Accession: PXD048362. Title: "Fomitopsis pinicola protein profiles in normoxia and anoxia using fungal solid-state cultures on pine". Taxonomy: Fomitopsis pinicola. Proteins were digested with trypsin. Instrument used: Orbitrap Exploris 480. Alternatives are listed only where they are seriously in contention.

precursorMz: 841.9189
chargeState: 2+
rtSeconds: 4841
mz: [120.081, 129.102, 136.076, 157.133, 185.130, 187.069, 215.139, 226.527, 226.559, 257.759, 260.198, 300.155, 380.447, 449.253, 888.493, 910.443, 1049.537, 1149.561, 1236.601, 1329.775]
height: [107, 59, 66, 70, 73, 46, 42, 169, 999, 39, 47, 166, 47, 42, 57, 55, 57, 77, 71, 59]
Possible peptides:
  LADFSTC(+57.02)ELSDALIK | 90%
Modifications: carbamidomethylation on C7
Molecular formula: C73H119N17O26S
Intensity explained: 31%
Bond coverage: 6 of 14
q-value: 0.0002
Measured neutral mass: 1681.823 Da
Residues whose order the peaks leave open: L1-A2, T6-C7, E8-L13, I14-K15
Matched peaks: 120.081 Imm-F, 129.102 y1-H2O, 157.133 a2, 185.130 b2, 260.198 y2, 300.155 b3, 888.493 y8, 1149.561 y10, 1236.601 y11